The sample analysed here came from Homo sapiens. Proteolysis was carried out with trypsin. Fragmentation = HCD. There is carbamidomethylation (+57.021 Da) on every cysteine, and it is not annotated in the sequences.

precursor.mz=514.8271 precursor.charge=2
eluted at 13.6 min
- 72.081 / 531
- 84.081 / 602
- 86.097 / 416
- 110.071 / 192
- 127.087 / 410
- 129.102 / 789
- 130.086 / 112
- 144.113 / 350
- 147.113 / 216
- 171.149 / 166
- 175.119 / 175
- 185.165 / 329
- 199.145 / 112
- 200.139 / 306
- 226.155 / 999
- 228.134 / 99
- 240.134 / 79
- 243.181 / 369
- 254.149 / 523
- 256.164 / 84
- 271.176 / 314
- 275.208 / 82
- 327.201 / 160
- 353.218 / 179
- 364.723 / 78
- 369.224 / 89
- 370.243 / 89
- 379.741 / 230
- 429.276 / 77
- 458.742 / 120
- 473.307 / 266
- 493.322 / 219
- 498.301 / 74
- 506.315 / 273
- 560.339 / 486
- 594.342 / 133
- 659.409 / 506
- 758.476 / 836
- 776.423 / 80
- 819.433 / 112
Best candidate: [Carbamyl]-KVVVSPTKK [confident, 99%]
Formula: C46H85N13O13; Calculated mass: 1027.6390 Da; Matched intensity: 73%; Protein's organism: Homo sapiens; Observed mass: 1027.640 Da
Labelled peaks: {"Imm-V": 72.081, "Imm-K-NH3": 84.081, "y1-H2O": 129.102, "y1-NH3": 130.086, "a1": 144.113, "y1": 147.113, "internal-VV-CO": 171.149, "internal-VV": 199.145, "b4-H2O²⁺": 226.155, "a2": 243.181, "b2-NH3": 254.149, "b2": 271.176, "y2": 275.208, "b6²⁺": 327.201, "b3-NH3": 353.218, "b3": 370.243, "y7²⁺": 379.741, "y8²⁺": 429.276, "y4": 473.307, "parent-NH3²⁺": 506.315, "y5": 560.339, "y6": 659.409, "y7": 758.476}